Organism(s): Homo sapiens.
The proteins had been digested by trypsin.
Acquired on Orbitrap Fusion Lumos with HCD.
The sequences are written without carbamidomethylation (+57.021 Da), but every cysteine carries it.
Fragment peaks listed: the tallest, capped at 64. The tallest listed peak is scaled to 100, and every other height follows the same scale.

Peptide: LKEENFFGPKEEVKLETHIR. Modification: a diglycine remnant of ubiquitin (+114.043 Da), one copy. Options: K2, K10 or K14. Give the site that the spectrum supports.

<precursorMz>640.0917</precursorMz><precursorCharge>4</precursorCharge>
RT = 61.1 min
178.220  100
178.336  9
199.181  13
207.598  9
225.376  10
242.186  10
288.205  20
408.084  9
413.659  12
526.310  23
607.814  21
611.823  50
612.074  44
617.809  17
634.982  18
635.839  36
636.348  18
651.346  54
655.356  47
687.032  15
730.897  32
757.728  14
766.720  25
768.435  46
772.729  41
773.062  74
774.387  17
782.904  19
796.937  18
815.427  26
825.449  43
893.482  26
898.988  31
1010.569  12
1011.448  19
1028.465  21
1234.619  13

Site: K14. Peptide: LKEENFFGPKEEVK(+114.04)LETHIR. Evidence: b13 2+ at 774.387 and y7 at 1010.569. Fits K14. Does not fit K10. On the basis of y18 3+ at 772.729, y13 2+ at 825.449 and y14 2+ at 898.988, the site that fits is K14, not K2.

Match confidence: probable
Matched peaks:
b2	242.186
y2	288.205
y4	526.310
y19 4+	611.823
y19 4+ 13C	612.074
precursor-NH3 4+	635.839
y5	655.356
y6	768.435
y18 3+	772.729
y18 3+ 13C	773.062
b13 2+	774.387
y12 2+	796.937
y19 3+	815.427
y13 2+	825.449
y14 2+	898.988
y7	1010.569